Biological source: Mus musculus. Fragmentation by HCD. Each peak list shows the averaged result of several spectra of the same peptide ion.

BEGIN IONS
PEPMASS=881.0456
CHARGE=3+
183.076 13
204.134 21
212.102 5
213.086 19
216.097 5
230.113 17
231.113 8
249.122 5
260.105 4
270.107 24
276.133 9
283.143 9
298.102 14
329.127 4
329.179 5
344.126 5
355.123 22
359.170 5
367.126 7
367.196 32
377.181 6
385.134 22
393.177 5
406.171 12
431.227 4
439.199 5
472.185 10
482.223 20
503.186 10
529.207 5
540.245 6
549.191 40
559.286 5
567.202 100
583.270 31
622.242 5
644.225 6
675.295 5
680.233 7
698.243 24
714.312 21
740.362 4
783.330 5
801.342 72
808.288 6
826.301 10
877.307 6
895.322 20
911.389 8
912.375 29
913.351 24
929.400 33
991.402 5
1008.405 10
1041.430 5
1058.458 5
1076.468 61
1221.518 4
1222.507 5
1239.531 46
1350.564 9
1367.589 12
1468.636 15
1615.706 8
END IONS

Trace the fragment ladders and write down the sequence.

Taking the precursor at m/z 881.0456 with its charge of 3+, we get a neutral mass of 2640.115 Da.

y fragments, read from the C-terminus, starting with one water and one proton (19.018):
y2 204.134: +185.116 = possibly G + K
y3 367.196: +163.062 = Y
y4 482.223: +115.027 = D
y5 583.270: +101.047 = T
y6 714.312: +131.042 = M
y7 801.342: +87.030 = S
y8 929.400: +128.058 = Q
y9 1076.468: +147.068 = F
y10 1239.531: +163.063 = Y
y11 1367.589: +128.058 = Q
y12 1468.636: +101.047 = T
y13 1615.706: +147.070 = F
Delta mass, final y ion to intact peptide (MH+): 1025.42 = unidentified residues

Reading from the N-terminal end, the b series starts at a proton (1.007):
b? 183.076: +182.069 = unidentified residues
b? 298.102: +115.026 = D
b? 355.123: +57.021 = G
b? 567.202: +212.079 = possibly D + P
b? 698.243: +131.041 = M
b? 826.301: +128.058 = Q

b 826.301 plus y 1615.706 differs from the neutral mass plus two protons by 200.12 = possibly L/I + S, or T + V

Reading, N- to C-terminus: (182.069 Da)DG(212.079 Da)MQ(200.12 Da)FTQYFQSMTDY(185.116 Da) (unresolved stretches are given as masses).

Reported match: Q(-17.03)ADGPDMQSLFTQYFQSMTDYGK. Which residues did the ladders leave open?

Gap 182.069 -> Q(-17.03)A (182.069)
Gap 212.079 -> PD (212.080)
Gap 200.12 -> SL (200.116)
Gap 185.116 -> GK (185.116)
Total: 2640.115 Da calculated, 2640.115 Da from the precursor.

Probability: 99%
Fragment ions:
183.076,b2
204.134,y2
212.102,internal TQ-H2O
213.086,internal PD
216.097,internal QS
230.113,internal TQ
231.113,internal FT-H2O
249.122,internal FT
260.105,internal MQ
270.107,a3
276.133,internal FQ
298.102,b3
329.179,internal QSL
344.126,internal PDM
355.123,b4
359.170,internal FTQ-H2O
367.196,y3
377.181,internal FTQ
385.134,internal DGPD
393.177,internal TQY
439.199,internal QYF
472.185,internal PDMQ
482.223,y4
540.245,internal FTQY
549.191,b6-H2O
567.202,b6
583.270,y5
675.295,y11-H2O 2+
680.233,b7-H2O
698.243,b7
714.312,y6
783.330,y7-H2O
801.342,y7
808.288,b8-H2O
826.301,b8
895.322,b9-H2O
911.389,y8-H2O
912.375,y8-NH3
929.400,y8
1008.405,b10-H2O
1058.458,y9-H2O
1076.468,y9
1221.518,y10-H2O
1222.507,y10-NH3
1239.531,y10
1350.564,y11-NH3
1367.589,y11
1468.636,y12
1615.706,y13